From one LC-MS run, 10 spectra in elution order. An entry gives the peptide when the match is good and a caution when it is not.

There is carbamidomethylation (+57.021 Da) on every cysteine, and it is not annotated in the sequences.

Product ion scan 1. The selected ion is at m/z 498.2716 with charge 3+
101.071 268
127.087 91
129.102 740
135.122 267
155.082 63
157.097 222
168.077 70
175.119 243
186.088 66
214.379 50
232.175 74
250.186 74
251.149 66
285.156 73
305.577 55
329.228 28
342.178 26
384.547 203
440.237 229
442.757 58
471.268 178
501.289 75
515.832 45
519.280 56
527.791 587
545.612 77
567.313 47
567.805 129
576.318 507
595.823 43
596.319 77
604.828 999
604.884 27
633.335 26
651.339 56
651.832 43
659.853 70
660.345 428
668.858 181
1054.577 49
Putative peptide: GVQGPP[Oxidation]GPTGKP[Oxidation]GRR
Conf.: more likely than not
Ions assigned:
immonium Q: 101.071
internal GP-CO: 127.087
a2: 129.102
internal GP: 155.082
b2: 157.097
y1: 175.119
internal QG: 186.088
y4++: 251.149
b3: 285.156
b4: 342.178
y8++: 442.757
y9++: 471.268
y4: 501.289
y10-NH3++: 519.280
y10++: 527.791
y11-H2O++: 567.313
y11-NH3++: 567.805
y11++: 576.318
y12-H2O++: 595.823
y12-NH3++: 596.319
y12++: 604.828
b14-NH3++: 651.339
b14++: 659.853
y13-NH3++: 660.345
y13++: 668.858
y10: 1054.577

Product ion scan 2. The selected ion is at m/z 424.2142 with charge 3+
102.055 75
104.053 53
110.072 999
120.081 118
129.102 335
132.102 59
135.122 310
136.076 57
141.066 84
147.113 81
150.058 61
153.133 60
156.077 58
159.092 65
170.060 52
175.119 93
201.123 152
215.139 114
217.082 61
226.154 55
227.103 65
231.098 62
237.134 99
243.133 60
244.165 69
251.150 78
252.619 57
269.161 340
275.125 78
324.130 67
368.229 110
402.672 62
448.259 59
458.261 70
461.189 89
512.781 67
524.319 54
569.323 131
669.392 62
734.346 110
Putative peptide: ADHHATNGVVHL
Conf.: almost certain
Modifications: none | Intensity explained: 41% | From protein: Transforming growth factor-beta-induced protein ig-h3 (Tgfbi, P82198)
Ions assigned:
immonium H: 110.072
y1: 132.102
b4++: 231.098
y2-H2O: 251.150
y2: 269.161
b3: 324.130
y3: 368.229
b8++: 402.672
b4: 461.189
y5: 524.319

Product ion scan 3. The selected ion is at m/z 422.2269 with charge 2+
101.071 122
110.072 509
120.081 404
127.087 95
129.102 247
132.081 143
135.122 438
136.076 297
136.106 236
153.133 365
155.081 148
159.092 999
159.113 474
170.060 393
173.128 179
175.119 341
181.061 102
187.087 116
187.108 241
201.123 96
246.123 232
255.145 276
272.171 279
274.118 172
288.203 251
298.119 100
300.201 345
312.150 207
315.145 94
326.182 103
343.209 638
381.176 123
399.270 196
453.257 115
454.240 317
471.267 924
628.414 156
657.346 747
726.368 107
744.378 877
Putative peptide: VSWQAPR
Conf.: almost certain
Modifications: none | Intensity explained: 58% | From protein: Fibronectin (Fn1, P11276)
Ions assigned:
immonium Q: 101.071
immonium W: 159.092
a2: 159.113
y1: 175.119
b2: 187.108
internal SW-CO: 246.123
y2-NH3: 255.145
y2: 272.171
internal SW: 274.118
internal WQ: 315.145
y3-NH3: 326.182
y3: 343.209
y4-H2O: 453.257
y4-NH3: 454.240
y4: 471.267
y5: 657.346
y6-H2O: 726.368
y6: 744.378

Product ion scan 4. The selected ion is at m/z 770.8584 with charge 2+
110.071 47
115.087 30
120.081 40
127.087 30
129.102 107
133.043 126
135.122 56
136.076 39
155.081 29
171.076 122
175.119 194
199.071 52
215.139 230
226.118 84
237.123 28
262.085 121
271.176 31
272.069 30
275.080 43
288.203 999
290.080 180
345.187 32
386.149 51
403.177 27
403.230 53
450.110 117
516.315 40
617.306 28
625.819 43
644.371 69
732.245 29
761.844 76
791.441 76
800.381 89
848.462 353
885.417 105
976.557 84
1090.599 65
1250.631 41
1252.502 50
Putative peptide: CECNKGFQLDIR isolated at M+1
Conf.: almost certain
Modifications: only the fixed ones | Intensity explained: 72% | From protein: Fibrillin-1 (Fbn1, Q61554)
Ions assigned:
immonium F: 120.081
a1: 133.043
y1: 175.119
a2: 262.085
y2-NH3: 271.176
b2-H2O: 272.069
internal CN: 275.080
y2: 288.203
b2: 290.080
internal CNK: 403.177
y3: 403.230
b3: 450.110
y4: 516.315
y10-NH3++: 617.306
y10++: 625.819
y5: 644.371
b6-NH3: 732.245
parent-NH3++: 761.844
y6: 791.441
y7: 848.462
y8: 976.557
y9: 1090.599
y10: 1250.631
b10: 1252.502

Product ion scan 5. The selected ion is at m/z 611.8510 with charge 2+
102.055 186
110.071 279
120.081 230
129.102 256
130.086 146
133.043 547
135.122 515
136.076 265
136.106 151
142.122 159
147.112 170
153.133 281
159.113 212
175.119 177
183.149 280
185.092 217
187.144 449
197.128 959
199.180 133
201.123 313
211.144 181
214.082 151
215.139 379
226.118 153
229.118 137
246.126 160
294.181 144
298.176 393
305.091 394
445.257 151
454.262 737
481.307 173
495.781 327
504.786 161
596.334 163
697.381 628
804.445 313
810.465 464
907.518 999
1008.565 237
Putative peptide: ITTPLTDQTVK[Label:13C(6)]
Conf.: almost certain
Modifications: a heavy SILAC label on K11 | Intensity explained: 64% | From protein: Myosin-binding protein C, slow-type (Mybpc1, A0A571BEN1)
Ions assigned:
y1-H2O: 135.122
y1-NH3: 136.106
y1: 153.133
internal PL-CO: 183.149
a2: 187.144
b2-H2O: 197.128
internal TV: 201.123
internal PL: 211.144
b2: 215.139
b3-H2O: 298.176
y8-H2O++: 445.257
y8++: 454.262
y4: 481.307
y9-H2O++: 495.781
y9++: 504.786
y5: 596.334
y6: 697.381
y7: 810.465
y8: 907.518
y9: 1008.565

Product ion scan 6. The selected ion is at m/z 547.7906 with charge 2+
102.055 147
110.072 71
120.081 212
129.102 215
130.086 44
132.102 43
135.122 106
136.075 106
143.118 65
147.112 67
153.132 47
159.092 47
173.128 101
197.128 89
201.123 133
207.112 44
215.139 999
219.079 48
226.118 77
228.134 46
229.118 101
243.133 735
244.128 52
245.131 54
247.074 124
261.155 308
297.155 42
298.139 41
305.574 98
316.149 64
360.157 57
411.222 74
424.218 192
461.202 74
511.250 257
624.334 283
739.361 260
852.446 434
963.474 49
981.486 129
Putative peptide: LELDLSYNK
Conf.: almost certain
Modifications: none | Intensity explained: 77% | From protein: Lumican (Lum, P51885)
Ions assigned:
immonium E: 102.055
y1-H2O: 129.102
y1-NH3: 130.086
immonium Y: 136.075
y1: 147.112
internal LS-CO: 173.128
internal LS: 201.123
a2: 215.139
internal LD: 229.118
b2: 243.133
y2-NH3: 244.128
y2: 261.155
internal DLS-H2O: 298.139
internal DLS: 316.149
y3: 424.218
y4: 511.250
y5: 624.334
y6: 739.361
y7: 852.446
y8-H2O: 963.474
y8: 981.486

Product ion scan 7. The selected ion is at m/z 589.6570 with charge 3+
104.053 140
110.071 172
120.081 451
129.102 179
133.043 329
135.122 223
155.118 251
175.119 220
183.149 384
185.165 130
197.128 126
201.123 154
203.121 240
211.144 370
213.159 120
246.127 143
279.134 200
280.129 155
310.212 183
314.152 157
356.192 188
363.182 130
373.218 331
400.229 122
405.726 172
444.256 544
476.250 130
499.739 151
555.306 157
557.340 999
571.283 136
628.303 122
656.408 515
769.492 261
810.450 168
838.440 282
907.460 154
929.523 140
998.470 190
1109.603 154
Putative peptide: LERGDGPICLVLAPTR
Conf.: almost certain
Modifications: only the fixed ones | Intensity explained: 61%
Ions assigned:
immonium C(cam): 133.043
y1: 175.119
internal PI-CO: 183.149
internal LV-CO: 185.165
internal PI: 211.144
internal LV: 213.159
y3-NH3: 356.192
b7++: 363.182
y3: 373.218
y4: 444.256
b9++: 499.739
y5: 557.340
b5: 571.283
b6: 628.303
y6: 656.408
y7: 769.492
a8: 810.450
b8: 838.440
y8: 929.523
b9: 998.470

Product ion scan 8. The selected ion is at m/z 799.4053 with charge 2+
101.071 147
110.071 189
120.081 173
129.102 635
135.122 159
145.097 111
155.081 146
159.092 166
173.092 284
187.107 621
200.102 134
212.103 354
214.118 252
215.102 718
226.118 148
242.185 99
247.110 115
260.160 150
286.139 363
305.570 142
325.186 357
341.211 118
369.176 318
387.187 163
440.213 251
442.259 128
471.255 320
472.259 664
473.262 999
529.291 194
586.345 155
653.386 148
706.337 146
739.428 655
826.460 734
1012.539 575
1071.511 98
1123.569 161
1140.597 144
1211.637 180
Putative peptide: DVATAQWSPLSTTSK[Label:13C(6)]
Conf.: highly likely
Modifications: a heavy SILAC label on K15 | Intensity explained: 56% | From protein: Titin (Ttn, A2ASS6)
Ions assigned:
immonium Q: 101.071
y1-H2O: 135.122
internal AT-CO: 145.097
internal AT-H2O: 155.081
immonium W: 159.092
internal AT: 173.092
a2: 187.107
internal AQ: 200.102
b2: 215.102
b3: 286.139
y3: 341.211
b4-H2O: 369.176
b4: 387.187
b5-H2O: 440.213
y4: 442.259
y5: 529.291
y7: 739.428
y8: 826.460
y9: 1012.539
y10-NH3: 1123.569
y10: 1140.597
y11: 1211.637

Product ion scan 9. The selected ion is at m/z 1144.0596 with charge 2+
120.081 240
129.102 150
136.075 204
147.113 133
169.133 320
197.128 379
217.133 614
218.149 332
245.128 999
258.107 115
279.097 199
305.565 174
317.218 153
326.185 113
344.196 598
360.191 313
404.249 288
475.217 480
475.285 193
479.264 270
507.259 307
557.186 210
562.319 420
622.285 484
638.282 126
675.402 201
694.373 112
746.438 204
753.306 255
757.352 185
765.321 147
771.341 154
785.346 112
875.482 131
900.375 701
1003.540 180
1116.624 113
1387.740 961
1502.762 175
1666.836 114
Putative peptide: FPVYDYDPSSLQEALSASVAK
Conf.: almost certain
Modifications: none | Intensity explained: 95% | From protein: Secreted phosphoprotein 24 (Spp2, Q8K1I3)
Ions assigned:
immonium F: 120.081
y1-H2O: 129.102
immonium Y: 136.075
y1: 147.113
internal PV-CO: 169.133
internal PV: 197.128
a2: 217.133
y2: 218.149
b2: 245.128
internal QE: 258.107
internal YD: 279.097
y3: 317.218
b3-H2O: 326.185
b3: 344.196
internal PVY: 360.191
y4: 404.249
internal PVYD: 475.217
y5: 475.285
a4: 479.264
b4: 507.259
internal YDYD: 557.186
y6: 562.319
b5: 622.285
internal PVYDY: 638.282
y7: 675.402
y14++: 694.373
y8: 746.438
internal PVYDYD: 753.306
a6: 757.352
b6: 785.346
y9: 875.482
b7: 900.375
y10: 1003.540
y11: 1116.624
y14: 1387.740
y15: 1502.762

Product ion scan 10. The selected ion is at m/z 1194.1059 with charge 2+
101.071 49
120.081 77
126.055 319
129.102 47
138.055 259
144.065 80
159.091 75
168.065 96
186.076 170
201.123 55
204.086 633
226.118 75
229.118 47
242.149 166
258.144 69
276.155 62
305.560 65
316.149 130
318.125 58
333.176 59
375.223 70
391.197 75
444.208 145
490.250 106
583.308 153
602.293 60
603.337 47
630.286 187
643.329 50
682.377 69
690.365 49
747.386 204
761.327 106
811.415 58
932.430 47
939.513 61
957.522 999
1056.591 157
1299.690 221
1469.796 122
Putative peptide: SDLQWMRGIGWVPIGSLDVEK isolated at M+1
Conf.: highly likely
Modifications: none | Intensity explained: 63% | From protein: Nebulin (Neb, A0A571BF58)
Ions assigned:
immonium Q: 101.071
y1-H2O: 129.102
immonium W: 159.091
internal SL: 201.123
internal DL: 229.118
internal LQ: 242.149
y2-H2O: 258.144
y2: 276.155
b3: 316.149
internal WM: 318.125
y3: 375.223
b4: 444.208
y4: 490.250
internal PIGSLD: 583.308
a5: 602.293
y5: 603.337
b5: 630.286
y6: 690.365
y7: 747.386
b6: 761.327
b14-H2O++: 811.415
y9-H2O: 939.513
y9: 957.522
y10: 1056.591
y12: 1299.690
y14: 1469.796

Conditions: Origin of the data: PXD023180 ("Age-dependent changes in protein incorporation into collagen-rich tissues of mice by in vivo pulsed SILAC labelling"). Species of origin: Mus musculus. Sample conditions: treatment: pulsed SILAC heavy lysine diet. Protein digestion was performed with trypsin. Fragmentation used: HCD.